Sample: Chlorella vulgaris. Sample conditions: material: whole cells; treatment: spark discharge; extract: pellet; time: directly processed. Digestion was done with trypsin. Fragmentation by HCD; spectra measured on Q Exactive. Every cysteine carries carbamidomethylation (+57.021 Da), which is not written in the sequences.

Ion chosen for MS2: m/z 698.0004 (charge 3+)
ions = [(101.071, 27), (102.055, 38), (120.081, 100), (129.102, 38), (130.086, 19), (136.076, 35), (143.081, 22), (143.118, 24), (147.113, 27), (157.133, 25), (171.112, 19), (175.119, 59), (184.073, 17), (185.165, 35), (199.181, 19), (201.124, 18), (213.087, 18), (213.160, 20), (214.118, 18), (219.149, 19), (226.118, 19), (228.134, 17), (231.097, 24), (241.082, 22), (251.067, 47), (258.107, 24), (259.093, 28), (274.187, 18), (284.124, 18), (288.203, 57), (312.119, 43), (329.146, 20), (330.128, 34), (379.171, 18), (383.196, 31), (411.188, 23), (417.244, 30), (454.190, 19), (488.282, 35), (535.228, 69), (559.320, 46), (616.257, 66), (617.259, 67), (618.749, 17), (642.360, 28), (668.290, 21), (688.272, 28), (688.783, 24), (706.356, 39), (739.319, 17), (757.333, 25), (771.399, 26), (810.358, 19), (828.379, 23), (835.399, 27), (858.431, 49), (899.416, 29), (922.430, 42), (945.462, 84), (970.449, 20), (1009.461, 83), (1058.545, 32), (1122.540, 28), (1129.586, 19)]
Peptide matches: {"EEAVQEAAAALSSEM(+15.99)AAELR": 0.99}
Calculated monoisotopic mass: 2090.9790 Da
Precursor mass error: +0.2 ppm
Matched intensity: 54%
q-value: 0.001
Protein match: Transmembrane protein (D9Q98_008204, A0A9D4TGB2)
Location: 76-95
Cleavage: one end was not made by the enzyme
Peaks accounted for: 945.46 [y9-CH4SO], 1009.46 [y9], 175.12 [y1], 288.20 [y2], 858.43 [y8-CH4SO], 559.32 [y5], 312.12 [b3-H2O], 922.43 [y8], 706.36 [y6], 102.06 [a1], 488.28 [y4], 330.13 [b3], 1058.55 [y10-CH4SO], 417.24 [y3], 899.42 [b9], 642.36 [y6-CH4SO], 259.09 [b2], 1122.54 [y10], 101.07 [imm Q], 835.40 [y7], 771.40 [y7-CH4SO], 757.33 [b7], 231.10 [a2], 828.38 [b8], 411.19 [b4-H2O], 241.08 [b2-H2O], 668.29 [b6-H2O], 970.45 [b10], 329.15 [internal-QEA], 810.36 [b8-H2O], 1129.59 [y11-CH4SO], 214.12 [internal-AAA], 739.32 [b7-H2O]